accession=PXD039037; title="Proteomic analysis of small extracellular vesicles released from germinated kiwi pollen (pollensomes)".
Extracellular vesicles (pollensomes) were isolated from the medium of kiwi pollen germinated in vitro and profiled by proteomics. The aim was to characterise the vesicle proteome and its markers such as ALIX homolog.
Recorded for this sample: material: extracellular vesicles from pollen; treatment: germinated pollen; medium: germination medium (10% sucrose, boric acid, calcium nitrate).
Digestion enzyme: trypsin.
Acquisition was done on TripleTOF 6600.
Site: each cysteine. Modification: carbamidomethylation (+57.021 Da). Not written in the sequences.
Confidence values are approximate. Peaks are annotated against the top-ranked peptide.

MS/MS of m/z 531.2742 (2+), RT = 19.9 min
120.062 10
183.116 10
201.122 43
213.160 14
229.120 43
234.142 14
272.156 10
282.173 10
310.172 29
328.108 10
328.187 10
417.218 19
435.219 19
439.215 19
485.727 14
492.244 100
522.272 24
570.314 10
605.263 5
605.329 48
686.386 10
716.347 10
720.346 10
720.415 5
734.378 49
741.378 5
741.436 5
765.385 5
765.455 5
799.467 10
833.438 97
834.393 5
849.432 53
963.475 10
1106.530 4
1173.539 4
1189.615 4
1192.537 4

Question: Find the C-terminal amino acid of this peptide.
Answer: It is lysine (K).

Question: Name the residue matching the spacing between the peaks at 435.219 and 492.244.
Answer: A gap of 57.025 fits glycine (G), residue mass 57.021.

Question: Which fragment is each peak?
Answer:
y2: 234.14
y4: 435.22
y5: 492.24
y6: 605.33
y7: 734.38
y8: 833.44
y8^2: 417.22
b2: 229.12
b3: 328.19
b5: 570.31
b7: 741.38
y7-18: 716.35
b3-18: 310.17
b4-18: 439.22
a2: 201.12
precursor-18^2: 522.27

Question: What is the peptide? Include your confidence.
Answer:
  EVVELGNSSK (prob. 99%)

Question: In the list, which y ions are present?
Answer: y2, y4, y5, y6, y7 and y8.

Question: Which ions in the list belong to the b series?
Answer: b2, b3, b5 and b7.

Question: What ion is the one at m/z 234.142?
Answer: m/z 234.142 corresponds to y2, i.e. the last 2 residues (SK), charge 1+.